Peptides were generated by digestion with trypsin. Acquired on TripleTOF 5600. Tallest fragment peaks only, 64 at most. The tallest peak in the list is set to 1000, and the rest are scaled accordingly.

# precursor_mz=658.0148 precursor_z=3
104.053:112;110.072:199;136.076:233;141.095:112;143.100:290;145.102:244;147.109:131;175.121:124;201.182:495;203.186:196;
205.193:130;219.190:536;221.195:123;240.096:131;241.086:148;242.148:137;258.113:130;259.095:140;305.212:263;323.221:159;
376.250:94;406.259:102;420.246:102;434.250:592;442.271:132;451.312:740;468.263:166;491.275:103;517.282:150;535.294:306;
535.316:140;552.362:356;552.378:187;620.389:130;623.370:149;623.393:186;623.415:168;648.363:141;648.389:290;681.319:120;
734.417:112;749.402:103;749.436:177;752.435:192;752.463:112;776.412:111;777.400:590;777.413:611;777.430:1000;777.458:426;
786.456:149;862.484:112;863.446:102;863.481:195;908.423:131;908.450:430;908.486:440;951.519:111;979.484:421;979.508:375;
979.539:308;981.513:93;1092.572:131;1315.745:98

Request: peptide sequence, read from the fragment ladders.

The neutral mass calculated from the precursor m/z 658.0148 and charge 3+ is 1971.023 Da.

y series (read from the C-terminus; start 19.018, water plus a proton):
y1 451.312: +432.294 = K(+304.21)
y2 552.362: +101.050 = T
y3 623.393: +71.031 = A
y4 752.435: +129.042 = E
Step from the last y ion to MH+: 1219.59 = an unresolved gap

b series, N-terminal residue first, counted from a proton (1.007):
b1 434.250: +433.243 = E with the terminal +304.21
b2 535.294: +101.044 = T
b3 648.389: +113.095 = L/I
b4 777.430: +129.041 = E
b5 908.486: +131.056 = M
b6 979.508: +71.022 = A

Given the precursor mass, the b ion at 979.508 and the y ion at 752.435 break bonds that are 241.09 apart: an unresolved gap

These steps get as far as (itraq8)-ETLEMA<gap 241.09>EATK(itraq8), leaving the gaps open. L = Leu or Ile.

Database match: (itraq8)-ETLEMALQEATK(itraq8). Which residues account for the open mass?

241.09: LQ, 241.143 by calculation
Whole peptide: calculated 1971.081 Da, measured 1971.023.

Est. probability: 99%
Marked peaks: b4 777.430, y1 451.312, b1 434.250, b5 908.486, b6 979.508, y2 552.362, b2 535.294, b3 648.389, tag ion 305.212, y5-NH3 863.481, y4 752.435, y3 623.393, a4 749.436, b2-H2O 517.282, y2-NH3 535.316, b7 1092.572, a3 620.389, imm. M 104.053, y4-H2O 734.417, y5-H2O 862.484, a1 406.259